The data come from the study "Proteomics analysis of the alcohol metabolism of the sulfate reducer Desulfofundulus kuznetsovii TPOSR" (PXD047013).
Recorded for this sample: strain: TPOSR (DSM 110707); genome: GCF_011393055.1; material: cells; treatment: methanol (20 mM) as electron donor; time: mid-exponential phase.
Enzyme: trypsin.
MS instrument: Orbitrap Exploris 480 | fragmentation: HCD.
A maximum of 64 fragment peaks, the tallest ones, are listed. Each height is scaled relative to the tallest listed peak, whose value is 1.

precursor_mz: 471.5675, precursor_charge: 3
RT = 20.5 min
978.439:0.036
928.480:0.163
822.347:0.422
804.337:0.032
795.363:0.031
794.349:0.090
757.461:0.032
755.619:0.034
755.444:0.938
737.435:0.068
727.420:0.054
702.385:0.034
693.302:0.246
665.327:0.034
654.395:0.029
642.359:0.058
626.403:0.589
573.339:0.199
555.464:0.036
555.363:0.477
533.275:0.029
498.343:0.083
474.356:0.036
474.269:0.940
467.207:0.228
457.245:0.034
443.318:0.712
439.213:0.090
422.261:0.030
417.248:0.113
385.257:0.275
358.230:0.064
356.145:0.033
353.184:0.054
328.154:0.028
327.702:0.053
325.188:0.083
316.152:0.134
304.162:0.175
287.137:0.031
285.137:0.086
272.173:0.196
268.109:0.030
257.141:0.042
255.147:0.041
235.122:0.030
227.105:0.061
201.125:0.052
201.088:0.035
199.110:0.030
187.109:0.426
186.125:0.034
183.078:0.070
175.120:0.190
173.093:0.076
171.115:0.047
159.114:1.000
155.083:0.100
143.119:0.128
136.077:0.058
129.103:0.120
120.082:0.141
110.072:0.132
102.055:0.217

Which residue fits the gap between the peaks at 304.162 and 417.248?
Gap: 113.086 | Match: leucine or isoleucine (L/I) | Residue mass: 113.084

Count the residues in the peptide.
It contains 12 residues.

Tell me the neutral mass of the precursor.
1411.681 Da, found by subtracting 1.00728 from the m/z and multiplying the difference by 3.

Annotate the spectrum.
175.120 y1; 304.162 y2; 417.248 y3; 474.269 y4; 573.339 y5; 702.385 y6; 928.480 y8; 533.275 y9(2+); 201.088 b2; 287.137 y2-NH3; 457.245 y4-NH3; 183.078 b2-H2O; 467.207 b4-H2O; 693.302 b6-H2O; 822.347 b7-H2O; 978.439 b9-H2O; 102.055 a1; 173.093 a2; 356.145 int(PEE); 110.072 imm H; 120.082 imm F

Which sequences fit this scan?
EAFHPEEVGLER
Certainty: secure
Alternatives: none found

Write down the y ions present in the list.
y1, y2, y3, y4, y5, y6, y8 and y9.

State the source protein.
Homocitrate synthase (nifV, A0A6N7IQ17, Desulfofundulus thermobenzoicus), residues 309 to 320; number of other genes with the same peptide: 1.